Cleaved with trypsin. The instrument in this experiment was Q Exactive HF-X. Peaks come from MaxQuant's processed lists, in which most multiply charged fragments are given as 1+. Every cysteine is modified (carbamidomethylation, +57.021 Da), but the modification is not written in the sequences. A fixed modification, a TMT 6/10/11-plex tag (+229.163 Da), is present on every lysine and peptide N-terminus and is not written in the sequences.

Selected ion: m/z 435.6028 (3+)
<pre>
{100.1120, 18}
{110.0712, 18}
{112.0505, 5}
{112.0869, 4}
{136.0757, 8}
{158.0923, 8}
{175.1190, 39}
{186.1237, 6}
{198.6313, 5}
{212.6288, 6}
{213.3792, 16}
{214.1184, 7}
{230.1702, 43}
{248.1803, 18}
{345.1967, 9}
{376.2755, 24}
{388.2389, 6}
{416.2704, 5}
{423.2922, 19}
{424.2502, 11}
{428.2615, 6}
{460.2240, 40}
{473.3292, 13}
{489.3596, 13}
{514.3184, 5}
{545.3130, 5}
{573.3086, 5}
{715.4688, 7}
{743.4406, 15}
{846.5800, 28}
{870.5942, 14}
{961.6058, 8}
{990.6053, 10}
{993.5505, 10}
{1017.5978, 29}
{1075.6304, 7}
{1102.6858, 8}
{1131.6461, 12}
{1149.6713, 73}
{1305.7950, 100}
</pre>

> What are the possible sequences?
DDISKLR - highly likely, 95%

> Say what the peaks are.
y1+	175.1190
y5++	423.2922
b1+	345.1967
b2+	460.2240
b3+	573.3086
b5+	1017.5978
y1-NH3+	158.0923
y4-NH3+	715.4688
a3+	545.3130
Imm-R-NH3	112.0869
tag ion	230.1702